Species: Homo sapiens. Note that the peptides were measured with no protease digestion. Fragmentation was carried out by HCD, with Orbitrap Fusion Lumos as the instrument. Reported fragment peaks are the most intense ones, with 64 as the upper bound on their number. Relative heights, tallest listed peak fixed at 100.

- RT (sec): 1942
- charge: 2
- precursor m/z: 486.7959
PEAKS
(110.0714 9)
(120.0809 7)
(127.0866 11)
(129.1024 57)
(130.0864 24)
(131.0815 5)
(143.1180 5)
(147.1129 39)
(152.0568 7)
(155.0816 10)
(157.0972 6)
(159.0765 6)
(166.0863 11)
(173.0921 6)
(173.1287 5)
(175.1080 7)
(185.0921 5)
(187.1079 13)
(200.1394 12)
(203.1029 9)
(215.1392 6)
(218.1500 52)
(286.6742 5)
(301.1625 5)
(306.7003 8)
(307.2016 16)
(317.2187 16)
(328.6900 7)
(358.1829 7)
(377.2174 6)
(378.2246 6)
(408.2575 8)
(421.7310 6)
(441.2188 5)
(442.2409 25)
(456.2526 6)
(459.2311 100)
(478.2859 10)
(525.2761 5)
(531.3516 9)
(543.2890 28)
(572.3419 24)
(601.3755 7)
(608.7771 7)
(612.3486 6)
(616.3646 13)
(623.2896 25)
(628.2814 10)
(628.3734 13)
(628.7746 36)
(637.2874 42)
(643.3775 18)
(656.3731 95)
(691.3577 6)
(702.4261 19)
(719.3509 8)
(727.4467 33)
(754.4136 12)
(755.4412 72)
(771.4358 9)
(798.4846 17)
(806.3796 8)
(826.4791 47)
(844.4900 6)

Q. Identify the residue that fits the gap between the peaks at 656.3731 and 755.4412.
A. Gap of 99.0681 observed, consistent with residue mass 99.0684 for valine (V).

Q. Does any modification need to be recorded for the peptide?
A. Nope.

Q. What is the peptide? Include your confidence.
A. RVADTIVAK (almost certain)

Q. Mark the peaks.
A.
ion	m/z
y1	147.1129
y2	218.1500
y3	317.2187
y5	531.3516
b4	442.2409
b5	543.2890
b6	656.3731
b6²⁺	328.6900
b7	755.4412
b7²⁺	378.2246
b8	826.4791
y1-H2O	129.1024
y1-NH3	130.0864
y2-H2O	200.1394
y6-H2O	628.3734
b5-H2O	525.2761
a7	727.4467
a8	798.4846
parent-NH3²⁺	478.2859
TI internal	215.1392